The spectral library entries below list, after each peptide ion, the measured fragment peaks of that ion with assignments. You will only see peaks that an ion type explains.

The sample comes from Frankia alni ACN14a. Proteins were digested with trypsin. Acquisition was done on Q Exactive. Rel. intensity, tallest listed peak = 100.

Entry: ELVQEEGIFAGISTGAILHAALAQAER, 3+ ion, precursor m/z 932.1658
215.14	70 a2
225.12	15 b2-18
243.13	100 b2
276.13	37 FAG internal
324.19	20 b3-18
342.20	25 b3
357.18	14 VQE internal
371.19	14 y7-17(2+)
375.20	12 y3
387.15	13 QEE internal
574.30	19 y5
581.29	13 b5-18
599.31	14 b5
754.91	27 y15(2+)
758.42	35 y7
812.44	12 y8-17
829.45	56 y8
839.97	48 y17(2+)
875.48	41 y18(2+)
949.02	76 y19(2+)
966.51	76 y9
1005.56	13 y20(2+)
1034.07	37 y21(2+)
1079.60	62 y10
1098.60	34 y22(2+)
1154.60	13 y23-17(2+)
1163.13	21 y23(2+)
1192.68	26 y11
1218.62	29 y24-17(2+)
1263.71	12 y12
1320.74	37 y13
1421.78	20 y14
1508.82	51 y15
1678.91	22 y17
Confidence in the match: confident, 99%

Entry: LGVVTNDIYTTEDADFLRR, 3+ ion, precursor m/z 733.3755
157.10	4 GV internal
171.11	18 b2
171.15	9 VV-28 internal
173.13	3 VT-28 internal
175.12	21 y1
183.11	2 VT-18 internal
199.14	5 VV internal
201.12	6 VT internal
216.10	3 TN internal
230.08	2 ND internal
256.16	3 GVV internal
270.18	37 b3
296.19	5 y4(2+)
331.12	11 TND internal
341.26	7 a4
343.16	4 NDI internal
369.25	2 b4
389.22	6 y6(2+)
430.19	4 VTND internal
444.21	5 TNDI internal
561.78	3 y9(2+)
574.35	2 y4-17
591.37	22 y4
612.30	8 y10(2+)
693.84	23 y11(2+)
741.37	2 y12-18(2+)
750.38	40 y12(2+)
759.43	4 y6-18
760.42	4 y6-17
777.44	21 y6
807.89	18 y13(2+)
864.91	32 y14(2+)
875.44	3 y7-17
892.46	4 y7
906.44	8 y15-18(2+)
906.93	10 y15-17(2+)
915.44	100 y15(2+)
955.97	6 y16-18(2+)
956.46	10 y16-17(2+)
964.97	64 y16(2+)
1004.49	2 y8-17
1014.51	8 y17(2+)
1021.51	3 y8
1034.51	4 y18-17(2+)
1043.02	25 y18(2+)
1105.53	3 y9-17
1122.55	2 y9
1206.58	6 y10-17
1223.60	4 y10
1369.64	6 y11-17
1386.66	3 y11
Confidence in the match: confident, 99%

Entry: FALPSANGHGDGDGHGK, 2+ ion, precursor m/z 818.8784
120.08	15 imm F
129.10	3 y1-18
185.09	3 PS internal
191.12	26 a2
204.13	14 y2
219.11	75 b2
332.20	5 b3
341.19	4 y3
370.17	3 PSAN internal
398.22	16 y4
564.26	5 PSANGH internal
570.26	15 y6
604.76	5 y13(2+)
605.26	5 y13(2+)+i
644.28	28 y14-18(2+)
644.77	30 y14-17(2+)
653.28	100 y14(2+)
709.82	10 y15(2+)
742.31	21 y8
879.37	10 y9
936.39	14 y10
1050.44	10 y11
1121.48	4 y12
1208.51	10 y13
1287.56	11 y14-18
1305.56	53 y14
Confidence in the match: confident, 99%

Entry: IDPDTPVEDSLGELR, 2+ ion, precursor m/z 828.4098
143.12	3 LG-28 internal
169.13	7 PV-28 internal
171.11	4 LG internal
175.12	19 y1
185.09	9 DP-28 internal
197.13	6 PV internal
199.11	3 TP internal
201.12	7 a2
213.09	47 DP internal
217.08	6 DT internal
229.12	8 b2
288.20	13 y2
296.12	9 PDT-18 internal
314.13	48 PDT internal
326.17	5 b3
328.11	5 DPD internal
429.16	7 DPDT internal
441.19	4 b4
474.27	8 y4
510.25	2 PDTPV internal
524.24	2 b5-18
542.25	7 b5
557.79	16 y10(2+)
587.35	2 y5
599.31	11 y11-18(2+)
608.31	8 y11(2+)
656.82	2 y12-18(2+)
674.38	20 y6
705.35	9 y13-18(2+)
714.36	13 y13(2+)
789.41	15 y7
900.45	3 y8-18
918.45	22 y8
1017.52	13 y9
1096.56	2 y10-18
1097.56	2 y10-17
1114.58	100 y10
1215.62	13 y11
1330.65	8 y12
1427.71	7 y13
Confidence in the match: confident, 99%

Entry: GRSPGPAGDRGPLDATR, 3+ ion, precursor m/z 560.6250
155.08	10 PG internal
157.11	10 y1-18
158.09	19 y1-17
173.09	8 AT internal
175.12	100 y1
197.10	18 b2-17
214.13	19 b2
288.12	7 DAT internal
312.17	7 b7(2+)
347.20	63 y3
443.25	10 y8(2+)
455.23	7 b5
460.57	7 y14(3+)
462.23	11 y4
476.24	22 b10(2+)
544.27	20 b12-18(2+)
554.62	22 p-18(3+)
613.32	9 y12(2+)
641.82	10 y13(2+)
667.33	86 b14(2+)
690.35	34 y14(2+)
702.86	10 b15(2+)
729.38	23 y7
733.87	33 y15(2+)
753.38	9 b16(2+)
795.37	9 b9
Confidence in the match: confident, 99%